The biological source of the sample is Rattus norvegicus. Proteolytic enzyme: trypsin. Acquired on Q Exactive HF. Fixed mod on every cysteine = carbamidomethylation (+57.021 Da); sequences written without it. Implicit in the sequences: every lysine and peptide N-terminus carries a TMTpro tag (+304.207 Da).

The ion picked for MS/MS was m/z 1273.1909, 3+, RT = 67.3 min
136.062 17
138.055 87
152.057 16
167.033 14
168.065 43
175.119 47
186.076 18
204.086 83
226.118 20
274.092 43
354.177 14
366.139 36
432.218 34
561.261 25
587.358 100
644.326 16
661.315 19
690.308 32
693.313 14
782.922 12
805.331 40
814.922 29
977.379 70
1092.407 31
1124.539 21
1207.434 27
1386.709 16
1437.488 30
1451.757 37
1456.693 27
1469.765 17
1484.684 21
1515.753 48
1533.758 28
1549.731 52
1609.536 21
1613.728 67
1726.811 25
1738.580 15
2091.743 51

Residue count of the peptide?
32 residues long.

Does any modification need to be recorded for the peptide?
Yes, the peptide has phosphorylation on S3 and oxidation on M9.

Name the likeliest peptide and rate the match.
RGS[Phospho]PGGVEM[Oxidation]NVELPQQEGDDDDDGDDEEAADR (prob. 99%)

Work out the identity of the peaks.
y1 = 175.12, y4 = 432.22, y5 = 561.26, y6 = 690.31, y7 = 805.33, y9 = 977.38, y10 = 1092.41, y11 = 1207.43, y13 = 1437.49, y15 = 1609.54, y16 = 1738.58, y19 = 2091.74, b8 = 1124.54, b10++ = 693.31, b11 = 1484.68, b12 = 1613.73, b13 = 1726.81, b3-H3PO4 = 587.36, b10-H3PO4++ = 644.33, b11-H3PO4 = 1386.71, b12-H3PO4 = 1515.75, b12-CH4SO = 1549.73, b13-H3PO4++ = 814.92, a11 = 1456.69, int. PQ = 226.12, int. PQQ = 354.18

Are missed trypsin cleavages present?
Cleavage was missed after R1, for a total of 1.

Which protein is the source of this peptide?
BLOC-1-related complex subunit 6 (Borcs6, Q66H43), residues 128 to 159.